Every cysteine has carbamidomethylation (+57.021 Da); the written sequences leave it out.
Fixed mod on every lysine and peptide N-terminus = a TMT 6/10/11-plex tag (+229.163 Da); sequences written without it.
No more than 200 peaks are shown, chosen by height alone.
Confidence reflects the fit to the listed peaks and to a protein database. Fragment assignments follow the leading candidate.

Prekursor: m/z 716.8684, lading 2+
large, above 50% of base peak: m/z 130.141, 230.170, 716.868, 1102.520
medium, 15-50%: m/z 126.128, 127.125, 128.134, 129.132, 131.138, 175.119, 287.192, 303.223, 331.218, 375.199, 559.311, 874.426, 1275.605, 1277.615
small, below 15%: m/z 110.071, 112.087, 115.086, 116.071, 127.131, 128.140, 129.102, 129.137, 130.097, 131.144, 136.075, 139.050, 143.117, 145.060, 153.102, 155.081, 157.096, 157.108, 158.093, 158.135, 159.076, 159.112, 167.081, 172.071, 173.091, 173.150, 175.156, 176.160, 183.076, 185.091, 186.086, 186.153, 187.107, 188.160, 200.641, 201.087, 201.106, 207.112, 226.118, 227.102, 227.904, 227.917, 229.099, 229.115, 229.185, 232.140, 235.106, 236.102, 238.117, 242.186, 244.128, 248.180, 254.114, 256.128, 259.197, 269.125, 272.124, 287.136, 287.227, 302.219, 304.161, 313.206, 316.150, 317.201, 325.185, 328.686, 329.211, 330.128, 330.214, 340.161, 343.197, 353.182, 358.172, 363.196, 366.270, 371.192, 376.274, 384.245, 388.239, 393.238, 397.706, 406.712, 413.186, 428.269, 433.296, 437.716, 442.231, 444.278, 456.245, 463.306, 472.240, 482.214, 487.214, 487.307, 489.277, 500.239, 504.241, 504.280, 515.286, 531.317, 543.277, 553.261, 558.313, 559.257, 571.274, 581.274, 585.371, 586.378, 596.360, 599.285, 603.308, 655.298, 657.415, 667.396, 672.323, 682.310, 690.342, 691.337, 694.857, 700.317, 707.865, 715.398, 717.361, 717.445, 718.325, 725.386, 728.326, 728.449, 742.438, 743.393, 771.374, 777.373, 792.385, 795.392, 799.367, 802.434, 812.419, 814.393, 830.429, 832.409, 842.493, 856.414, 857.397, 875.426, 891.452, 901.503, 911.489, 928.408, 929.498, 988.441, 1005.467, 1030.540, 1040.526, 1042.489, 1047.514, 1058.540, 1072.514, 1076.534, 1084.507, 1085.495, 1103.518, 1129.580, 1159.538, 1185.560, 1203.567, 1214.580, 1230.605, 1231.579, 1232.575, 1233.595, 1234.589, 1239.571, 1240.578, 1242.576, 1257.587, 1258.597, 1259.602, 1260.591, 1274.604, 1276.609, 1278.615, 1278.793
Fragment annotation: 112.087 -> R-NH3 immonium, 126.128 -> tag reporter, 127.125 -> tag reporter, 127.131 -> tag reporter, 128.134 -> tag reporter, 128.140 -> tag reporter, 129.132 -> tag reporter, 129.137 -> tag reporter, 130.141 -> tag reporter, 131.138 -> tag reporter, 131.144 -> tag reporter, 157.096 -> PS-CO internal, 157.108 -> y(1)-H2O, 158.093 -> y(1)-NH3, 159.112 -> SV-CO internal, 167.081 -> PS-H2O internal, 173.091 -> EA-CO internal, 175.119 -> y(1), 183.076 -> EA-H2O internal, 185.091 -> PS internal, 187.107 -> SV internal, 201.087 -> EA internal, 201.106 -> PM-CO internal, 229.099 -> PM internal, 230.170 -> intact tag, 254.114 -> PSS-H2O internal, 272.124 -> PSS internal, 287.136 -> y(2)-NH3, 303.223 -> a(1), 304.161 -> y(2), 316.150 -> SVE internal, 330.128 -> EAE internal, 331.218 -> b(1), 358.172 -> y(3)-NH3, 371.192 -> PSSV internal, 375.199 -> y(3), 413.186 -> PMPS internal, 428.269 -> b(2), 437.716 -> y(8)++, 487.214 -> y(4)-NH3, 500.239 -> PSSVE internal, 504.241 -> y(4), 531.317 -> a(3), 559.311 -> b(3), 571.274 -> PSSVEA internal, 599.285 -> PMPSSV internal, 603.308 -> y(5), 690.342 -> y(6), 707.865 -> p-H2O++, 715.398 -> a(5), 716.868 -> p++, 725.386 -> b(5)-H2O, 743.393 -> b(5), 777.373 -> y(7), 802.434 -> a(6), 812.419 -> b(6)-H2O, 830.429 -> b(6), 856.414 -> y(8)-H2O, 857.397 -> y(8)-NH3, 874.426 -> y(8), 875.426 -> y(8) iso1, 901.503 -> a(7), 911.489 -> b(7)-H2O, 929.498 -> b(7), 988.441 -> y(9)-NH3, 1005.467 -> y(9), 1030.540 -> a(8), 1040.526 -> b(8)-H2O, 1058.540 -> b(8), 1084.507 -> y(10)-H2O, 1085.495 -> y(10)-NH3, 1102.520 -> y(10), 1103.518 -> y(10) iso1, 1129.580 -> b(9)
Putative peptide: TPMPSSVEAER
ID confidence: secure, 99%
Alternatives: nothing close
Formula: C57[13C]4H102N15[15N]O21S | Bonds covered: 10 of 10 | From protein: Nuclear distribution protein nudE homolog 1 (NDE1, Q9NXR1) | Protein's organism: Homo sapiens | Residues the ladder does not order: none

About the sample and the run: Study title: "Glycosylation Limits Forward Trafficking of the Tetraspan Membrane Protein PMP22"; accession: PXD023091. The sample was taken from Homo sapiens. Sample details: strain: HEK293; material: cell lysate; treatment: anti-myc co-immunoprecipitation (PMP22 bait); extract: anti-myc immunoprecipitate; method: TMT 6-plex, MudPIT LC-MS/MS. Enzyme: trypsin. Fragmentation: HCD.